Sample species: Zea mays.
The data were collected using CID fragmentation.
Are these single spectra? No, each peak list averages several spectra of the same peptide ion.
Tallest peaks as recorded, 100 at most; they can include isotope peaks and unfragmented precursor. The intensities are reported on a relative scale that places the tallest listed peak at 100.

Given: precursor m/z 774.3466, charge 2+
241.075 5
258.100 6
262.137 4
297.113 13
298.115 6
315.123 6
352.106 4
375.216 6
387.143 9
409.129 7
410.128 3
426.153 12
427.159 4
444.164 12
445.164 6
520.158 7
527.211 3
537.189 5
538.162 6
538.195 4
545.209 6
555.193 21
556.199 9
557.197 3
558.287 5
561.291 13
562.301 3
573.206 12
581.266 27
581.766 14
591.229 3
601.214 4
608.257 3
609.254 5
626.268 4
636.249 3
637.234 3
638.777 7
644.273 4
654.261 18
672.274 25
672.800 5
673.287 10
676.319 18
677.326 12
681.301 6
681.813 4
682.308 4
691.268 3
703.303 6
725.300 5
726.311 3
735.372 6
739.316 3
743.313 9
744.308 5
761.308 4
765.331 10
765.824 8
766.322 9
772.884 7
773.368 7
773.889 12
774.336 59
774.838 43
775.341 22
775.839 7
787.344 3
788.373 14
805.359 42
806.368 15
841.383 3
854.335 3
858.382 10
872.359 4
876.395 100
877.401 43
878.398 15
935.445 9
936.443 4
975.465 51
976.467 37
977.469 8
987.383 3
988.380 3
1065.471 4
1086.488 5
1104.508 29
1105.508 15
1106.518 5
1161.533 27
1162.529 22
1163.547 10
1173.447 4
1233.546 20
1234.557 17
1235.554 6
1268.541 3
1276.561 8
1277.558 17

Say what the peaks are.
int QE = 258.10, y2 = 262.14, b3-H2O = 297.11, b3-H2O isotope = 298.12, b3 = 315.12, y3 = 375.22, int QEE = 387.14, b4-H2O = 426.15, b4-H2O isotope = 427.16, b4 = 444.16, b4 isotope = 445.16, a5 = 545.21, b5-H2O = 555.19, b5-H2O isotope = 556.20, b5-H2O 2nd isotope = 557.20, y4 = 561.29, y4 isotope = 562.30, b5 = 573.21, y10-H2O++ = 608.26, a6 = 644.27, b6-H2O = 654.26, b6 = 672.27, y11-NH3++ = 672.80, b6 isotope = 673.29, y5 = 676.32, y5 isotope = 677.33, y11++ = 681.30, y11++ isotope = 681.81, y11++ 2nd isotope = 682.31, b7-H2O = 725.30, b7-H2O isotope = 726.31, b7 = 743.31, b7 isotope = 744.31, parent-H2O++ = 765.33, parent-H2O++ isotope = 765.82, parent-H2O++ 2nd isotope = 766.32, parent++ = 774.34, parent++ isotope = 774.84, parent++ 2nd isotope = 775.34, parent++ 3rd isotope = 775.84, y6-H2O = 787.34, y6 = 805.36, y6 isotope = 806.37, b8-H2O = 854.34, y7-H2O = 858.38, b8 = 872.36, y7 = 876.40, y7 isotope = 877.40, y7 2nd isotope = 878.40, y8 = 975.47, y8 isotope = 976.47, y8 2nd isotope = 977.47, b9 = 987.38, b9 isotope = 988.38, y9-H2O = 1086.49, y9 = 1104.51, y9 isotope = 1105.51, y9 2nd isotope = 1106.52, b10 = 1173.45, y10 = 1233.55, y10 isotope = 1234.56, y10 2nd isotope = 1235.55, b11-H2O = 1268.54

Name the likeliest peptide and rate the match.
EGQEEVAEDWLDK
Estimated confidence: very strong
Other possibilities: n/a